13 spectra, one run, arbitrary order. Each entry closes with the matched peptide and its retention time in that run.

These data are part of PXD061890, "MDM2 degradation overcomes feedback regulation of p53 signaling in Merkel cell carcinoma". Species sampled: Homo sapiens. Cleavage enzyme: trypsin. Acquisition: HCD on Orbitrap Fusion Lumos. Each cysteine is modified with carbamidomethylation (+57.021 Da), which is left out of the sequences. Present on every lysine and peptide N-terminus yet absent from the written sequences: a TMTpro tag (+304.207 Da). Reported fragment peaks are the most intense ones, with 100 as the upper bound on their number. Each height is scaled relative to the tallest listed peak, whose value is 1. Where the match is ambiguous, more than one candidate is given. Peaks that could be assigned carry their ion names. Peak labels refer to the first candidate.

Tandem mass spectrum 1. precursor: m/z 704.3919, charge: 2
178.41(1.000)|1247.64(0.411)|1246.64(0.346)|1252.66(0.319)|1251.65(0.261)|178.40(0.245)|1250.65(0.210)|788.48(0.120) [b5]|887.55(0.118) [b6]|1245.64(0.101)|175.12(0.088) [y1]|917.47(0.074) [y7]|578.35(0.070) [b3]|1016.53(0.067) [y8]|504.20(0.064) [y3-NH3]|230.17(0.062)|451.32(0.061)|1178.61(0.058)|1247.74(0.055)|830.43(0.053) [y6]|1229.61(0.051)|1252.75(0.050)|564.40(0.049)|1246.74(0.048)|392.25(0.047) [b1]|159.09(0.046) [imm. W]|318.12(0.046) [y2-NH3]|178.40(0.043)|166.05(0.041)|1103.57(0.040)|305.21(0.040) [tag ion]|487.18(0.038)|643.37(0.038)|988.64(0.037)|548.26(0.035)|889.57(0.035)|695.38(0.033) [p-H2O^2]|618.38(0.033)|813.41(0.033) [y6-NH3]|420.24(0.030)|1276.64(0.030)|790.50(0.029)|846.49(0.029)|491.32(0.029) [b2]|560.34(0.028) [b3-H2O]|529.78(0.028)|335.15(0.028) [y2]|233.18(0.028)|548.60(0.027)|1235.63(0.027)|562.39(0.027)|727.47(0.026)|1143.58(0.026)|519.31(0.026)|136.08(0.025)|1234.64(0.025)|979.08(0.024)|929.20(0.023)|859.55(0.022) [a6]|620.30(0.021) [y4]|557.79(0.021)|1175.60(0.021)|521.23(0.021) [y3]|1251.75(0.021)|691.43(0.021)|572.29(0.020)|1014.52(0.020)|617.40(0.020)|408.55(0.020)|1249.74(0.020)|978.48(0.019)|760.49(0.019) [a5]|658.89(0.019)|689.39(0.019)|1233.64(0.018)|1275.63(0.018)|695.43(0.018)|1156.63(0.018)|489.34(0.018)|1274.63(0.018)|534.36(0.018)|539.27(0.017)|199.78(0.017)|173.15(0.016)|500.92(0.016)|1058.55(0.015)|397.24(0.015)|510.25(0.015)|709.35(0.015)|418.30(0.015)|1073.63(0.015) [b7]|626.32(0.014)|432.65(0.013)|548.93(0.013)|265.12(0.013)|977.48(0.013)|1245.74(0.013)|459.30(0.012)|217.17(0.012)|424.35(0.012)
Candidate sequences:
1. SVSPLVWCR, confident, 99%
RT (min): 36.7

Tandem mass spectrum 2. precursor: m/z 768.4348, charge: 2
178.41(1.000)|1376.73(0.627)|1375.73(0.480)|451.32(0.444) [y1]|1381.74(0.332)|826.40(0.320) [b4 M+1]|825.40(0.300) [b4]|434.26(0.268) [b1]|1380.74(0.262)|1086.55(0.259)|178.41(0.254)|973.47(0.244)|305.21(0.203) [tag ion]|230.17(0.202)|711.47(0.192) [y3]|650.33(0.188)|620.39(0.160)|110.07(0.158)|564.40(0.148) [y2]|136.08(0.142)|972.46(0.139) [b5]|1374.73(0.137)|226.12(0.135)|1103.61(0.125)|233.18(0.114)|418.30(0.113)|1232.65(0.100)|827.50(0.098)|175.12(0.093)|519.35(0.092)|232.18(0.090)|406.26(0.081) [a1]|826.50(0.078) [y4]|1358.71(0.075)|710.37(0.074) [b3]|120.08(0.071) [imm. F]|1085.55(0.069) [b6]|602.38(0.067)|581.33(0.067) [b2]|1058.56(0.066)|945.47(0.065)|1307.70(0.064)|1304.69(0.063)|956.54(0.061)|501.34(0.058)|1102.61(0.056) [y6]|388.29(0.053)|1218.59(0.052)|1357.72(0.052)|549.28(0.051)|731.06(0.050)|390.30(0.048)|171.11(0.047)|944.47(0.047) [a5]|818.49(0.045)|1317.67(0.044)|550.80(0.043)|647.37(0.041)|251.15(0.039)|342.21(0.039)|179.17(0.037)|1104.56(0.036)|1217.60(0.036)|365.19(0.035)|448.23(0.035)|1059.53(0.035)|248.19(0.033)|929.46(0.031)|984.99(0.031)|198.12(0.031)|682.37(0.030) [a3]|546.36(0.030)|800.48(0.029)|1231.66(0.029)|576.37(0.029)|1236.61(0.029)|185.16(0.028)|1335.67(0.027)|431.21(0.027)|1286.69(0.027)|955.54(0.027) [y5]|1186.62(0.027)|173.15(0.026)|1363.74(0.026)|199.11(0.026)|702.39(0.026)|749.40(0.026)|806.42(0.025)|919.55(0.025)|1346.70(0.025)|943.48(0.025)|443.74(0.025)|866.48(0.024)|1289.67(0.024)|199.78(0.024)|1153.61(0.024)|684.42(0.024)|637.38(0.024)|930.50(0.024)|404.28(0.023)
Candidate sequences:
1. EFEDFLK, confident, 99%
RT (min): 54.1

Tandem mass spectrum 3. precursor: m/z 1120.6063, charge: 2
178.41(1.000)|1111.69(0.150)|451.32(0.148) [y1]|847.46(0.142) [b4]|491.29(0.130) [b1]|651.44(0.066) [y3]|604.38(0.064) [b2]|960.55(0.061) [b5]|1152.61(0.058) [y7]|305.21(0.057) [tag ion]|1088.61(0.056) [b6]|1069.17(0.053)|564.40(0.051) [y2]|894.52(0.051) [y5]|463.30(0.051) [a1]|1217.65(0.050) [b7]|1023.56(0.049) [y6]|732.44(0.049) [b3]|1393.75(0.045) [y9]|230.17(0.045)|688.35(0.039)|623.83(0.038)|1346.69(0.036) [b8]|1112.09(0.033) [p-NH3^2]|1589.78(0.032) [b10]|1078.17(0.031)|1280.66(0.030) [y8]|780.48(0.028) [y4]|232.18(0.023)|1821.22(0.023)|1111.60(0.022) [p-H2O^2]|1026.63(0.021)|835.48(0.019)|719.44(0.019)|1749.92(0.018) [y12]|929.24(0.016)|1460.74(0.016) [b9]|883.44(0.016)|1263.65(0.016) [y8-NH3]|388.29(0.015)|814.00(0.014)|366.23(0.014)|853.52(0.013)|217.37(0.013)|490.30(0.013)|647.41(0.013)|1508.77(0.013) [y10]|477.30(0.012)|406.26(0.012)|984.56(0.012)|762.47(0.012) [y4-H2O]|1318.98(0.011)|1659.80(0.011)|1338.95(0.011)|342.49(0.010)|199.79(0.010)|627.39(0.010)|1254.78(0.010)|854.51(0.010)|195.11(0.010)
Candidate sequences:
1. WLQDLQEENESLK, confident, 99%
RT (min): 59.9

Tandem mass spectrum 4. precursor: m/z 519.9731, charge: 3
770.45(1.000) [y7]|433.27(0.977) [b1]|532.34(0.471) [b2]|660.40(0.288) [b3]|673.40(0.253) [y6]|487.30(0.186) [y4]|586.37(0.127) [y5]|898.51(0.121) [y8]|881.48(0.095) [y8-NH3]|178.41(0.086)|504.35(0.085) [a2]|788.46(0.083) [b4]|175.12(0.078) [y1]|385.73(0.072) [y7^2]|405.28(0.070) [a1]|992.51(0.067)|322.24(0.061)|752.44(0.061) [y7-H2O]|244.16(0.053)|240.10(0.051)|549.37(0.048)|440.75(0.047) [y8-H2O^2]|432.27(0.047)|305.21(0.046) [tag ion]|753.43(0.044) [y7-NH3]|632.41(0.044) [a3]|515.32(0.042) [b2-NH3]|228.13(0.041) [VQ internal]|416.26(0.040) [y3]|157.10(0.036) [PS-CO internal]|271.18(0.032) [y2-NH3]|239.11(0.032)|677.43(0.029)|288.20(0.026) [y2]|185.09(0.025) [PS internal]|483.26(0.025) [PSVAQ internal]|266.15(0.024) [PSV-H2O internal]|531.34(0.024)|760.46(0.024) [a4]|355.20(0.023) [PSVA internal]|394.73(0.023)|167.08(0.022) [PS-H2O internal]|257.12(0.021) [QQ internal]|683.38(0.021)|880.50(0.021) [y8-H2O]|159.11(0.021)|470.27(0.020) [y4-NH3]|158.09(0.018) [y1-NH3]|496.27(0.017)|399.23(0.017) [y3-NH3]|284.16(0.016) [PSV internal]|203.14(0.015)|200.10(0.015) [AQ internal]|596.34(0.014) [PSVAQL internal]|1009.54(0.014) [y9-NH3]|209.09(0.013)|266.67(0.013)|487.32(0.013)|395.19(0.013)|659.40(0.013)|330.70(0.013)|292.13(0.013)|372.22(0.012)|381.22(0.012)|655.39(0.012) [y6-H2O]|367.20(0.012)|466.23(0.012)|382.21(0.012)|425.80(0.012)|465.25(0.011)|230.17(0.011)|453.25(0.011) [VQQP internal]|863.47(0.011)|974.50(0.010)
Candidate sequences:
1. QVQQPSVAQLR, confident, 99%
RT (min): 13.9

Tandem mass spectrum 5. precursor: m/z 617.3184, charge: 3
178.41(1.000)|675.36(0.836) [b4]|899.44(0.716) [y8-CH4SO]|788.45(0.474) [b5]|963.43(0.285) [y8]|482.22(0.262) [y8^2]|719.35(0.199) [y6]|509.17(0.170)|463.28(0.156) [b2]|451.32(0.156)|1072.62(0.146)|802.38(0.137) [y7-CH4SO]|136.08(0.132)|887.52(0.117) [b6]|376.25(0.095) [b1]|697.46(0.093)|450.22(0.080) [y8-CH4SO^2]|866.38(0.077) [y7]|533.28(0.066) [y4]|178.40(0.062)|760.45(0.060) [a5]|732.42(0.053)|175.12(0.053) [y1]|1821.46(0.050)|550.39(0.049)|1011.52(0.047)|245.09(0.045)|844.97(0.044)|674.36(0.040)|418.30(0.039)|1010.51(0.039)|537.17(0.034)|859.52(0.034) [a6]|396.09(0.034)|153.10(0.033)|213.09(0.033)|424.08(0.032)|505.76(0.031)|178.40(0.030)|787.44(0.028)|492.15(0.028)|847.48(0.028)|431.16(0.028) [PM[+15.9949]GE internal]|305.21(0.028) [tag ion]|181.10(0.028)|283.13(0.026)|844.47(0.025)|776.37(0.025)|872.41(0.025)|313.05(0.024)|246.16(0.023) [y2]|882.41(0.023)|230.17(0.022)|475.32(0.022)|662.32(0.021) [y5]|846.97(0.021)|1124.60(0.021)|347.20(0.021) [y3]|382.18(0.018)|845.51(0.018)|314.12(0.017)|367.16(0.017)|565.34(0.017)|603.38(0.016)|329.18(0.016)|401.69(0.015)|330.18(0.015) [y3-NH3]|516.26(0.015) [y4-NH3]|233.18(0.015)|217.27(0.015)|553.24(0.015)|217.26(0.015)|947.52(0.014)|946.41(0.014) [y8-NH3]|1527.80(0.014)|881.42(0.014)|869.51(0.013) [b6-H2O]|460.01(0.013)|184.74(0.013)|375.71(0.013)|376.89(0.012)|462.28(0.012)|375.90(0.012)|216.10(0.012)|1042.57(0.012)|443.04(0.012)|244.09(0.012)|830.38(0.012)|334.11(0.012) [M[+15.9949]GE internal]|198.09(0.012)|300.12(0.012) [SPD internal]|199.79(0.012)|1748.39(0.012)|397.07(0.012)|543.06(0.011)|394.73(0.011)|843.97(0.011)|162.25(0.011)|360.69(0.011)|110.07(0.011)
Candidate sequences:
1. ASPDLVPM[+15.9949]GEWTAR, confident, 99%
RT (min): 34.7

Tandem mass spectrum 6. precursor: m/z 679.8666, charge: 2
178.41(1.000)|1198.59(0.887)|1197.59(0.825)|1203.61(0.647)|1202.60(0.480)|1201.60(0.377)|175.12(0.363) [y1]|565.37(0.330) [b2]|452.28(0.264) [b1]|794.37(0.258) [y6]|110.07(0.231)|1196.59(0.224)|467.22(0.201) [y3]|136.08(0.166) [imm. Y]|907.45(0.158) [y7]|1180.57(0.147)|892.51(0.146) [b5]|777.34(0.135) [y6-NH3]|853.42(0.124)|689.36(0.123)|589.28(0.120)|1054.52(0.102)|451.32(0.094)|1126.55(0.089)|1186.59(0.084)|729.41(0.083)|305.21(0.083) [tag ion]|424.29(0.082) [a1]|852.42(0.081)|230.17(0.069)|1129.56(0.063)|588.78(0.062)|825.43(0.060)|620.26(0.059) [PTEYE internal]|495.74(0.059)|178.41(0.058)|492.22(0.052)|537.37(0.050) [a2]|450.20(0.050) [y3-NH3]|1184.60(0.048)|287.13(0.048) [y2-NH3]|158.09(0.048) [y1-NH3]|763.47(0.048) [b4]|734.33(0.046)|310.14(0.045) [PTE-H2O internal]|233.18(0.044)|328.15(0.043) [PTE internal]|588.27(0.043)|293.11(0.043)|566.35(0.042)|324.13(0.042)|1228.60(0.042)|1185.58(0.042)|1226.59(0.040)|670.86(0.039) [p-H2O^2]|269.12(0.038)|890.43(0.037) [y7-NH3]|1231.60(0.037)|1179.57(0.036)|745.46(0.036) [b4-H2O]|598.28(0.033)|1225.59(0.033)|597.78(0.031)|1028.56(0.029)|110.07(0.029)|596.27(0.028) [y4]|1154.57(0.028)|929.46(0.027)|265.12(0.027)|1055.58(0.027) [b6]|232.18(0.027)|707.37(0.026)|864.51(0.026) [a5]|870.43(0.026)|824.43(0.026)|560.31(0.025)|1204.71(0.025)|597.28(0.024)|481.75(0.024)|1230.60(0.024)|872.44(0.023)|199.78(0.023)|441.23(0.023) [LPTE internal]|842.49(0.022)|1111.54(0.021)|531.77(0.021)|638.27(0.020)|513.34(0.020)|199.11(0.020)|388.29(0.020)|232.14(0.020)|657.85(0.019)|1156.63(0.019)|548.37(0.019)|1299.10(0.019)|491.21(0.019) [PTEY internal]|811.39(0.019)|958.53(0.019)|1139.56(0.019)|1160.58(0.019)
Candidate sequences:
1. FLPTEYER, confident, 99%
RT (min): 31.3

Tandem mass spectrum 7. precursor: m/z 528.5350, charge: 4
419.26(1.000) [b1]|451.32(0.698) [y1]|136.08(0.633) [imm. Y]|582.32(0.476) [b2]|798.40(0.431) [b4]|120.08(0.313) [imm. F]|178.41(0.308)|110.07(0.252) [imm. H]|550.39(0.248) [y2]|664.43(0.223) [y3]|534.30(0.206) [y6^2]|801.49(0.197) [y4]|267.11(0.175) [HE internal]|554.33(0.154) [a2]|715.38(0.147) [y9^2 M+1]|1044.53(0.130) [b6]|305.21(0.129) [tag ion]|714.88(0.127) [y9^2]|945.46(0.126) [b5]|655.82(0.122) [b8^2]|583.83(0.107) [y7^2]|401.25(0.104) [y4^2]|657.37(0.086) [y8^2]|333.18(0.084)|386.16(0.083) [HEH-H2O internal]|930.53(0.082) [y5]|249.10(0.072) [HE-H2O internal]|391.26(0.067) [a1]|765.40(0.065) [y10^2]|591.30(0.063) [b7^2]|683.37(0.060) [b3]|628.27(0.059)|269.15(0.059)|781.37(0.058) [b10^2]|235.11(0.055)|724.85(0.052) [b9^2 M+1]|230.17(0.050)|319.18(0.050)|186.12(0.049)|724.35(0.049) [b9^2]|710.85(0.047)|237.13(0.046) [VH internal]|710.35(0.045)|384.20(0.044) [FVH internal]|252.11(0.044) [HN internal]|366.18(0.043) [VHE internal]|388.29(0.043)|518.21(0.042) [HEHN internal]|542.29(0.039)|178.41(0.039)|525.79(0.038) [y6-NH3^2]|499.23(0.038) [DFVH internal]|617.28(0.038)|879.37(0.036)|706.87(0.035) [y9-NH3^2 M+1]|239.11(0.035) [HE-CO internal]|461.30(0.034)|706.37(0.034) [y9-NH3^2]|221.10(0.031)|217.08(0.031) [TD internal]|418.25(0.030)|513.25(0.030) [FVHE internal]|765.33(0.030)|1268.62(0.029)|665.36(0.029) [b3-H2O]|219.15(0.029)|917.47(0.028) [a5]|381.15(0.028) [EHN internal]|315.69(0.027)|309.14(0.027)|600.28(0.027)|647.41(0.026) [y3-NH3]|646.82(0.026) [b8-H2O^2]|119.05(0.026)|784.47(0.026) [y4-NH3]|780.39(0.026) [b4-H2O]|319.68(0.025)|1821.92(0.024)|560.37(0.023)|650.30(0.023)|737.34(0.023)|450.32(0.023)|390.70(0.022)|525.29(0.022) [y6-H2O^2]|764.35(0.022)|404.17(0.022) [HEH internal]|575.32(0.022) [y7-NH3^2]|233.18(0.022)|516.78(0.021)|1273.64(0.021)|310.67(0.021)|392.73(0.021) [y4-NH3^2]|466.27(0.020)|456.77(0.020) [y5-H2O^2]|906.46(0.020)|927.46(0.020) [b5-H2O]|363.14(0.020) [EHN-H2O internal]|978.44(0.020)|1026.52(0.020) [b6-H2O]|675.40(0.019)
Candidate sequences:
1. NYTDFVHEHNVK, confident, 99%
RT (min): 17.7

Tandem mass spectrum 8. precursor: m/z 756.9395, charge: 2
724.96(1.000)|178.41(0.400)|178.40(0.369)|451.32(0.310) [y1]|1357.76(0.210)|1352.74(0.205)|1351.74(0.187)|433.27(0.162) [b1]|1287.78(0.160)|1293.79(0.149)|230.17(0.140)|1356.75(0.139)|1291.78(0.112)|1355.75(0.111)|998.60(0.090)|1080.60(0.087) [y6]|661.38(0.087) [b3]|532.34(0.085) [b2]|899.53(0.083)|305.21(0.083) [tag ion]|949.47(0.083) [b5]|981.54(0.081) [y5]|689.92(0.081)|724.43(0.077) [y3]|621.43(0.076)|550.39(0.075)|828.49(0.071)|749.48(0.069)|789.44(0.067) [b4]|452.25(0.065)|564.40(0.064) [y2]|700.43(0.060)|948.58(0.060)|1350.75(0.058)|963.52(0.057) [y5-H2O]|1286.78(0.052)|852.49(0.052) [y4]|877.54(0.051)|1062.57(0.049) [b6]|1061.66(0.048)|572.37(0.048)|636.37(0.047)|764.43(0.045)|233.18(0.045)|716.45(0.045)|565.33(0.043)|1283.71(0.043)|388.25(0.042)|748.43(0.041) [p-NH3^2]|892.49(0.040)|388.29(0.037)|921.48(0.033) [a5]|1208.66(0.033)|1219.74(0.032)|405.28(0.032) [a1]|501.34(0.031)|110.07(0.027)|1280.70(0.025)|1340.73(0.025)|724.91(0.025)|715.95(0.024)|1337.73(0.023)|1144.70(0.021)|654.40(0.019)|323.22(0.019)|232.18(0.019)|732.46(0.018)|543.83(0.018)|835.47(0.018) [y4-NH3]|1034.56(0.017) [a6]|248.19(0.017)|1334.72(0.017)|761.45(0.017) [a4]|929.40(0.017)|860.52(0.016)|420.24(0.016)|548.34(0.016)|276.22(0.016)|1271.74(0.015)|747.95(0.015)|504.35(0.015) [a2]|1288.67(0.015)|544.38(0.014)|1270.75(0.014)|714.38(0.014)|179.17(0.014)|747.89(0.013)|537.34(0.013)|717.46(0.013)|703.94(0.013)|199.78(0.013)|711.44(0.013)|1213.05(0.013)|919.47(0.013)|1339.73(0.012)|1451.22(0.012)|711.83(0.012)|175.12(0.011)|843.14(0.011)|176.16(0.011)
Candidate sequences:
1. QVEQCLK, confident, 99%
RT (min): 13.3

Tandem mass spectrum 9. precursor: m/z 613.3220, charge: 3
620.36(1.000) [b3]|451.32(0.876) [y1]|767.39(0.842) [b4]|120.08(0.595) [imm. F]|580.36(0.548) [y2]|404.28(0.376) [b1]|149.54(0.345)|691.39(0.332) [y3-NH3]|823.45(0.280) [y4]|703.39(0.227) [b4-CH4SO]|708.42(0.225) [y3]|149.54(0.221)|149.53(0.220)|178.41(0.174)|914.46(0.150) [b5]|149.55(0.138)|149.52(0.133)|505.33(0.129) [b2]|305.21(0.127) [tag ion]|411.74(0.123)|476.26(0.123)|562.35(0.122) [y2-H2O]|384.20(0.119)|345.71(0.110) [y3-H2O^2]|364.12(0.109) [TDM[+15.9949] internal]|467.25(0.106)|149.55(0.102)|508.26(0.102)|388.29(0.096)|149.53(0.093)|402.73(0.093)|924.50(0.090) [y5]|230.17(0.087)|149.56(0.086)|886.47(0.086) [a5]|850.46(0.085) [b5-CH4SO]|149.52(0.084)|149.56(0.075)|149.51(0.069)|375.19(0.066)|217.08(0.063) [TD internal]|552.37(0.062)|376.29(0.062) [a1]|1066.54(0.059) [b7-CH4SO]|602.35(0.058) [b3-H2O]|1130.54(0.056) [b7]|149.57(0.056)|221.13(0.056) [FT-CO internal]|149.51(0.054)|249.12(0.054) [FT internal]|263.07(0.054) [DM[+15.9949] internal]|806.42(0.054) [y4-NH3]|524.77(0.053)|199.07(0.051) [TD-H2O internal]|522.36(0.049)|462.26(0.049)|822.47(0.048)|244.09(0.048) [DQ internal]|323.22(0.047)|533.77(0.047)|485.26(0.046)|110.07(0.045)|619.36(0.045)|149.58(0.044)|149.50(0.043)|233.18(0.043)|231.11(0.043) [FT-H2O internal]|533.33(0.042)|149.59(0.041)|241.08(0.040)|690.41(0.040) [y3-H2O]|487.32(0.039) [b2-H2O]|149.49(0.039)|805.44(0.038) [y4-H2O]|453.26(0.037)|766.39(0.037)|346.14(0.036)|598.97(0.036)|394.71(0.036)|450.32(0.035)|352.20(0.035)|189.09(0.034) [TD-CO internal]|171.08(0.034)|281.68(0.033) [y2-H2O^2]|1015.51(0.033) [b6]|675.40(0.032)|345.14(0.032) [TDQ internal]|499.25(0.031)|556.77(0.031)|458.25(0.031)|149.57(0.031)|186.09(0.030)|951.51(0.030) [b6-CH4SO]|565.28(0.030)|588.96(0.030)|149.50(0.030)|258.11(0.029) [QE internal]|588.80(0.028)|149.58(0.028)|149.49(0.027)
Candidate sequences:
1. VTDM[+15.9949]FTDQEK, confident, 99%
RT (min): 20.5

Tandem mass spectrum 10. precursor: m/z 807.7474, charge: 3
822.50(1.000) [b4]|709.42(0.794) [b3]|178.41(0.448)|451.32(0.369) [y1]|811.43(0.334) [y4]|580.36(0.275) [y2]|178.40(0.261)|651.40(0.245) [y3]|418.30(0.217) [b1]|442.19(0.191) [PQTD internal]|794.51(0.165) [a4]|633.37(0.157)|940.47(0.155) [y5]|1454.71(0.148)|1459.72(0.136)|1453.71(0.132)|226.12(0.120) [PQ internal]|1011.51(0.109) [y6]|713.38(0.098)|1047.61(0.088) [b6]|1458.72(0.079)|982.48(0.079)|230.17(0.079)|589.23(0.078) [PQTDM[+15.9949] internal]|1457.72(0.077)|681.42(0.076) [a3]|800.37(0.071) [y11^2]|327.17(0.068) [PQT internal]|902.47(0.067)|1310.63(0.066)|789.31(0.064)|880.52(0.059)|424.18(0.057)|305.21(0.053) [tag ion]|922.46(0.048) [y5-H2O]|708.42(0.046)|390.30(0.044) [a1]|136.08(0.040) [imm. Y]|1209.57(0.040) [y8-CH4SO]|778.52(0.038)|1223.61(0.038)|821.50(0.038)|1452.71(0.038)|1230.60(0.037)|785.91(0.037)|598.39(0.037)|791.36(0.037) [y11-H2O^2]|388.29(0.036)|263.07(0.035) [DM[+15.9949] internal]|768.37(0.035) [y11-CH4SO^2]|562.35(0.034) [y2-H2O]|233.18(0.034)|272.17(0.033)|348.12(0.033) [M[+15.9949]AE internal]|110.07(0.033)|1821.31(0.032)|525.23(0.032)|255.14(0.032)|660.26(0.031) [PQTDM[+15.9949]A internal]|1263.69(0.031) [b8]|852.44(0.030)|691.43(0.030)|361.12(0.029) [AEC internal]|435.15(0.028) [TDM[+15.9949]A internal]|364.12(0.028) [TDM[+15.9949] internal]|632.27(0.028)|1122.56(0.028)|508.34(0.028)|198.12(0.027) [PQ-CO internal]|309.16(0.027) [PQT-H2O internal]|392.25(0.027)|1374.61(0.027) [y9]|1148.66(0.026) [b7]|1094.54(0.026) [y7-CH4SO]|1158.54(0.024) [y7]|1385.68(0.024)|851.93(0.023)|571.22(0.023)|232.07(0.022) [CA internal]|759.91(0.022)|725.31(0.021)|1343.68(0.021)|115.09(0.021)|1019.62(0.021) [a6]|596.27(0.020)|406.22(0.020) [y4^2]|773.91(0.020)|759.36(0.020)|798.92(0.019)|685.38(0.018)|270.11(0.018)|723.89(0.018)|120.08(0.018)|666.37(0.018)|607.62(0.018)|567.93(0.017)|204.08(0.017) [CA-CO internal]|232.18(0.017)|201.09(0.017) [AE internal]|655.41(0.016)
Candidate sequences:
1. LYQIPQTDM[+15.9949]AECAEK, confident, 99%
RT (min): 32.5

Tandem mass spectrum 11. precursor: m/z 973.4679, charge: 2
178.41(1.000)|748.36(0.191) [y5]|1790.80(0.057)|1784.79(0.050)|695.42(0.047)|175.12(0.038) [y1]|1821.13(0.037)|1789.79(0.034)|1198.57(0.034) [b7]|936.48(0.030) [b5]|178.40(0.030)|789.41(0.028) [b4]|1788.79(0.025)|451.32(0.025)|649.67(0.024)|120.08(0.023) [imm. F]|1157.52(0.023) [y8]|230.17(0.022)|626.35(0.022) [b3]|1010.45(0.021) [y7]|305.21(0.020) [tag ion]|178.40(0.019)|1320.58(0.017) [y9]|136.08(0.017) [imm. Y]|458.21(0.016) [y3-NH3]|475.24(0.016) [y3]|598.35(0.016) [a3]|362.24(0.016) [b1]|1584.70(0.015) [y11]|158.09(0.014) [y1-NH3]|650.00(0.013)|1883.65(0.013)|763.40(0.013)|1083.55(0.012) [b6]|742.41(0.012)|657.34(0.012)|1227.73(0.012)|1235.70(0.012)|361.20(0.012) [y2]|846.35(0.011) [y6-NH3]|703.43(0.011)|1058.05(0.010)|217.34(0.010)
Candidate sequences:
1. GTYYFFDCLNWR, confident, 99%
RT (min): 74.8

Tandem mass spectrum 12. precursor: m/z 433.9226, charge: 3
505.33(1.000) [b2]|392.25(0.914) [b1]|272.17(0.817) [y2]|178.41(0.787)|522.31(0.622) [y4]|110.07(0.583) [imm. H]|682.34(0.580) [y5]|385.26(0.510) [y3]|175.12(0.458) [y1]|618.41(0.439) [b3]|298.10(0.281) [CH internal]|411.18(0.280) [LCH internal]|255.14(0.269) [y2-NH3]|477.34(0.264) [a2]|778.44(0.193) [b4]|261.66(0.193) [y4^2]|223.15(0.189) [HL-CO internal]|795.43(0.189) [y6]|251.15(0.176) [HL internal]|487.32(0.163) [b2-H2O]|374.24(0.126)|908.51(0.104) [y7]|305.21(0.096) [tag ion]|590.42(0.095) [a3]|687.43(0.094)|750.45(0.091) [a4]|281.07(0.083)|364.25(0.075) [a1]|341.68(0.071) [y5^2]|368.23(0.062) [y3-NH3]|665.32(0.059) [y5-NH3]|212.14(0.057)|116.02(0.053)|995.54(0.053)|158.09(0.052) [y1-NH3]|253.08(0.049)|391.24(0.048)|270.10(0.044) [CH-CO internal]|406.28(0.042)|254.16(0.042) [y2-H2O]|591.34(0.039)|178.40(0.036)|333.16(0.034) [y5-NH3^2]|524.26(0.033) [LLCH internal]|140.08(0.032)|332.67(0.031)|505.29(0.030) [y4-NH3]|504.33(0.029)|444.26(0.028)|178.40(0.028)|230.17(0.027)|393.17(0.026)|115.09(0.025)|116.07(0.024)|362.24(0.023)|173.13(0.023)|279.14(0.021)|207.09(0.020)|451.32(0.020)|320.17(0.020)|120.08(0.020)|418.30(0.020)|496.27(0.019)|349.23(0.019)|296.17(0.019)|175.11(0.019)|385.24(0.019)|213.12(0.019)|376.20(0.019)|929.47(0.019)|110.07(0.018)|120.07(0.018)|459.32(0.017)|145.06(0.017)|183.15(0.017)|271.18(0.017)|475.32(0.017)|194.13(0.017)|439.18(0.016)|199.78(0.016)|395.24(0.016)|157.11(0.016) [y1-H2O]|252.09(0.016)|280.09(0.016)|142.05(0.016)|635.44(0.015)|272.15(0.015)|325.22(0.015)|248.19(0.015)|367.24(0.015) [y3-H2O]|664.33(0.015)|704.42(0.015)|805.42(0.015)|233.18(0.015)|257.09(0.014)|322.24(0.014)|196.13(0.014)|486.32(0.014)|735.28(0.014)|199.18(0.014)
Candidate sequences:
1. SLLCHLPR, confident, 99%
RT (min): 23.7

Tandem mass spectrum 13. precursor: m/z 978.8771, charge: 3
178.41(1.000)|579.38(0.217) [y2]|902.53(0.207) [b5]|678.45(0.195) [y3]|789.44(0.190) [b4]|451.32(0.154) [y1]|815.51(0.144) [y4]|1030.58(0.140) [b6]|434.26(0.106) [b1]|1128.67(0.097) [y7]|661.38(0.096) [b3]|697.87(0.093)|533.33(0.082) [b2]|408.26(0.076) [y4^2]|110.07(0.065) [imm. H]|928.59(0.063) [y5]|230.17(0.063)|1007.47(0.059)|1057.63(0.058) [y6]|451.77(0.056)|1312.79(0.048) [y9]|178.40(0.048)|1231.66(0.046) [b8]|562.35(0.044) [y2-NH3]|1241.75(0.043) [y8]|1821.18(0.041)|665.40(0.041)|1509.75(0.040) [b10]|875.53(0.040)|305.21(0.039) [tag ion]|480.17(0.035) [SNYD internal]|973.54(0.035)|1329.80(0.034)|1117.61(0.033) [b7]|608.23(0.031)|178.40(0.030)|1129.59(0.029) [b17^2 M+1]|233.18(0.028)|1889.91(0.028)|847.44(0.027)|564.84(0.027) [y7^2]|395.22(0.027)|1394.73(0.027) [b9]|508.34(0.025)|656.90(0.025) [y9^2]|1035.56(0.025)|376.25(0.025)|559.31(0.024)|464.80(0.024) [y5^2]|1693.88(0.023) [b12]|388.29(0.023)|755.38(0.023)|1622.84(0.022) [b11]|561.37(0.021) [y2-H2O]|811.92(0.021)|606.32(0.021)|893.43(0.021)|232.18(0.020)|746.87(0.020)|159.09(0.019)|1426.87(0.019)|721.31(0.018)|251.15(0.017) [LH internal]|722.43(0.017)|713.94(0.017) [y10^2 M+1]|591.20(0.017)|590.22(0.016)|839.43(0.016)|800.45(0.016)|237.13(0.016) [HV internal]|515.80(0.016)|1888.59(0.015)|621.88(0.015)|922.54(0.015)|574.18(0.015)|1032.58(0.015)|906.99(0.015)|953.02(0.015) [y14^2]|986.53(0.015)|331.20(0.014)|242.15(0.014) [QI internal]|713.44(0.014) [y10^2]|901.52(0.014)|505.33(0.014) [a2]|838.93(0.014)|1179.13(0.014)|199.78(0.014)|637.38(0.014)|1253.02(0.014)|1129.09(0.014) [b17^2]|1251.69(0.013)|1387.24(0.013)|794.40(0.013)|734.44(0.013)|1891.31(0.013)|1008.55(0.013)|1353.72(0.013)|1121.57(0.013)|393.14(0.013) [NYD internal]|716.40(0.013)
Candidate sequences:
1. EVQQIQSNYDIAIAELHVQK, confident, 99%
RT (min): 61.7